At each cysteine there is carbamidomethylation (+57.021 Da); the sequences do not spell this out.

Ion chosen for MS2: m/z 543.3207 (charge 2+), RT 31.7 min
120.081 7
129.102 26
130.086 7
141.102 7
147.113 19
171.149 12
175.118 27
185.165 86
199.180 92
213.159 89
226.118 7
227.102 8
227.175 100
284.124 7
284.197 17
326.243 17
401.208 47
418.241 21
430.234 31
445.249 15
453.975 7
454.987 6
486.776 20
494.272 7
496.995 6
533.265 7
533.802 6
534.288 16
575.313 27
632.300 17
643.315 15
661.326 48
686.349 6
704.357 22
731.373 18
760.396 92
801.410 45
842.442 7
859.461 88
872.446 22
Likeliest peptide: ILVVQDRN(+0.98)K
Confidence in the match: 99%
Elemental formula: C47H84N14O15; Calculated mass: 1084.6241 Da; Taxon: Homo sapiens; Residues the ladder does not order: R7-N8
Fragment matches: 147.11 -> y1, 418.24 -> y3, 533.27 -> y4, 661.33 -> y5, 760.40 -> y6, 859.46 -> y7, 430.23 -> y7^2, 486.78 -> y8^2, 227.18 -> b2, 326.24 -> b3, 129.10 -> y1-H2O, 130.09 -> y1-NH3, 643.32 -> y5-H2O, 842.44 -> y7-NH3, 199.18 -> a2, 185.17 -> int LV-CO, 213.16 -> int LV

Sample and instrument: Origin (species): Homo sapiens. Digestion enzyme: trypsin. Fragmentation = HCD.